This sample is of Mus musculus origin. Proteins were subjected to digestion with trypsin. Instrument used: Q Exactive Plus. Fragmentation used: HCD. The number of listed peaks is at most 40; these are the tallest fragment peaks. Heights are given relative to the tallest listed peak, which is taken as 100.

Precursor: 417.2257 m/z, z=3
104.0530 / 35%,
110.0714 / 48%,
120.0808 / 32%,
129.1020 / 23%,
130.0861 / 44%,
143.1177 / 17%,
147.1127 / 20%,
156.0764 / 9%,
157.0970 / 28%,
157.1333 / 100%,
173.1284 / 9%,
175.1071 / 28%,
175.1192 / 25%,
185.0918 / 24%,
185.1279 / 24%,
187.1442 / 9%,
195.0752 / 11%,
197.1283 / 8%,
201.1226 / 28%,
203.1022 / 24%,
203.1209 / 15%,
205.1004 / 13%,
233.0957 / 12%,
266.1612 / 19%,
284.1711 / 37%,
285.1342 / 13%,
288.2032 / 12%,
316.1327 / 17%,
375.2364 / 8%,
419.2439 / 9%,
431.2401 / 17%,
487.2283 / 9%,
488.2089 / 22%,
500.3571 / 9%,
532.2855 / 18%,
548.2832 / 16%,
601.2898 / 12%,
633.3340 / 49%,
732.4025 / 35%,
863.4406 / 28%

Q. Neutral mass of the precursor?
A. By the relation M = (m/z − 1.00728) × 3, M is 1248.655 Da.

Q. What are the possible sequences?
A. ALTTMVTTFHK (confidence 99%)

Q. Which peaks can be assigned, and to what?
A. 104.0530 = imm. M, 110.0714 = imm. H, 120.0808 = imm. F, 129.1020 = y1-18, 130.0861 = y1-17, 147.1127 = y1, 157.1333 = a2, 173.1284 = internal VT-28, 175.1071 = internal TT-28, 185.0918 = internal TT-18, 185.1279 = b2, 201.1226 = internal VT, 203.1022 = internal TT, 205.1004 = internal TM-28, 233.0957 = internal TM, 266.1612 = y2-18, 284.1711 = y2, 285.1342 = internal FH, 431.2401 = y3, 487.2283 = internal TTFH, 532.2855 = y4, 633.3340 = y5, 732.4025 = y6, 863.4406 = y7

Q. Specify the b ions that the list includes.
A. b2.

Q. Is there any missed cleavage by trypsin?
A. No missed sites.